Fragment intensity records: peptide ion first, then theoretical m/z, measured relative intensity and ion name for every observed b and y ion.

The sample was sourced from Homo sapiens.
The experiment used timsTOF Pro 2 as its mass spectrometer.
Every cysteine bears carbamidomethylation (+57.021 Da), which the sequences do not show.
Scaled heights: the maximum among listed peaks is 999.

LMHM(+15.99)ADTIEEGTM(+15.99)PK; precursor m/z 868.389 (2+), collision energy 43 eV
'244.166','999' [y2];
'382.191','458' [b3];
'391.201','691' [y3];
'529.226','583' [b4];
'600.263','516' [b5];
'678.313','433' [y6];
'715.290','241' [b6];
'816.338','641' [b7];
'920.439','624' [y8];
'1021.487','241' [y9];
'1136.514','325' [y10];
'1207.551','416' [y11];
'1491.645','183' [y13];
'1492.612','200' [b13]

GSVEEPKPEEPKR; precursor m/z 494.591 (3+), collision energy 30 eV
'378.206','599' [y6^2];
'400.267','414' [y3];
'442.253','297' [y7^2];
'490.780','962' [y8^2];
'529.309','428' [y4];
'555.301','474' [y9^2];
'619.822','999' [y10^2];
'658.352','325' [y5];
'669.357','502' [y11^2];
'712.873','381' [y12^2];
'755.405','711' [y6];
'883.500','218' [y7];
'980.552','311' [y8];
'1238.638','335' [y10]

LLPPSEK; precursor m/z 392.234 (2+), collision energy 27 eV
'227.175','292' [b2];
'276.155','254' [y2];
'363.187','192' [y3];
'460.240','500' [y4];
'557.293','999' [y5];
'670.377','170' [y6]

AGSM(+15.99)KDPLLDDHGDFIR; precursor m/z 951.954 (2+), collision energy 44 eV
'435.271','999' [y3];
'491.228','797' [b5];
'606.255','460' [b6];
'607.320','674' [y5];
'744.379','483' [y6];
'816.392','393' [b8];
'859.406','842' [y7];
'929.476','853' [b9];
'974.433','213' [y8];
'1087.517','763' [y9];
'1159.530','505' [b11];
'1297.654','236' [y11];
'1412.680','112' [y12]

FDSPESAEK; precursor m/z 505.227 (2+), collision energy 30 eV
'263.103','403' [b2];
'276.155','999' [y2];
'347.193','420' [y3];
'350.135','272' [b3];
'434.225','482' [y4];
'563.267','358' [y5];
'660.320','993' [y6];
'747.352','601' [y7];
'862.379','851' [y8]

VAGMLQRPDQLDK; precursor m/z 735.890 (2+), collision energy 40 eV
'228.134','999' [b3];
'262.140','259' [y2];
'359.175','401' [b4];
'375.224','450' [y3];
'503.282','216' [y4];
'600.317','358' [b6];
'618.309','395' [y5];
'715.362','278' [y6];
'756.419','370' [b7];
'853.471','290' [b8];
'871.463','339' [y7];
'968.498','592' [b9];
'999.522','333' [y8];
'1096.557','296' [b10];
'1112.606','444' [y9];
'1209.641','111' [b11];
'1243.646','333' [y10];
'1300.668','290' [y11];
'1324.668','376' [b12];
'1371.705','123' [y12]

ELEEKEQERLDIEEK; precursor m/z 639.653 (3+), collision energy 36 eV
'276.155','336' [y2];
'405.198','305' [y3];
'516.272','991' [y8^2];
'518.282','610' [y4];
'580.301','732' [y9^2];
'633.309','862' [y5];
'644.823','221' [y10^2];
'700.339','907' [b11^2];
'708.870','999' [y11^2];
'773.391','778' [y12^2];
'821.402','686' [b13^2];
'837.913','656' [y13^2];
'885.923','579' [b14^2];
'886.415','610' [b7];
'894.455','511' [y14^2];
'902.494','465' [y7];
'1159.595','160' [y9];
'1171.559','572' [b9];
'1288.638','397' [y10];
'1399.670','175' [b11]

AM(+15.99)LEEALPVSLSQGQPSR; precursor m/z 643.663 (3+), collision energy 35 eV
'487.262','862' [y4];
'544.284','999' [y5];
'759.374','671' [y7];
'1058.559','766' [y10]

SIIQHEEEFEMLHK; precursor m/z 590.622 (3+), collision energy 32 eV
'284.172','821' [y2];
'397.256','772' [y3];
'528.296','465' [y4];
'657.339','999' [y5];
'664.801','613' [y10^2];
'728.830','495' [y11^2];
'785.372','791' [y12^2];
'804.407','712' [y6];
'933.450','643' [y7];
'966.453','594' [b8];
'1113.521','406' [b9];
'1191.535','218' [y9];
'1328.594','574' [y10]

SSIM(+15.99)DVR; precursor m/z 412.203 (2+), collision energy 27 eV
'274.187','983' [y2];
'288.155','475' [b3];
'389.214','999' [y3];
'435.191','395' [b4];
'536.250','775' [y4];
'649.334','534' [y5];
'736.366','465' [y6]

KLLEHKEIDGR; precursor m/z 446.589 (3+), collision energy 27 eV
'232.140','637' [y2];
'347.167','400' [y3];
'355.270','506' [b3];
'359.198','518' [y6^2];
'375.237','593' [b6^2];
'427.728','62' [y7^2];
'439.758','787' [b7^2];
'460.251','443' [y4];
'484.313','300' [b4];
'492.249','999' [y8^2];
'496.300','568' [b8^2];
'548.791','830' [y9^2];
'589.294','381' [y5];
'605.333','475' [y10^2];
'621.372','337' [b5];
'717.389','337' [y6];
'749.467','468' [b6];
'854.448','500' [y7];
'983.490','412' [y8]

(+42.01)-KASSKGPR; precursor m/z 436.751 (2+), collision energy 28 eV
'272.172','369' [y2];
'329.182','360' [b3];
'544.309','462' [b5];
'544.320','285' [y5];
'601.330','425' [b6];
'631.352','196' [y6];
'702.389','999' [y7]

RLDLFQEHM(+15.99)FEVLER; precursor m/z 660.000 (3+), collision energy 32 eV
'385.219','415' [b3];
'520.270','999' [b8^2];
'538.763','914' [y8^2];
'593.787','641' [b9^2];
'645.372','773' [b5];
'667.314','773' [y10^2];
'731.843','829' [b11^2];
'773.430','763' [b6];
'792.425','386' [y6];
'902.440','565' [b14^2];
'902.473','405' [b7];
'939.460','519' [y7]

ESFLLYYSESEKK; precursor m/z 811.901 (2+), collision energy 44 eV
'477.234','223' [b4];
'491.282','903' [y4];
'590.318','468' [b5];
'707.357','999' [y6];
'753.382','553' [b6];
'870.420','521' [y7];
'1033.484','361' [y8];
'1146.568','829' [y9];
'1259.652','563' [y10]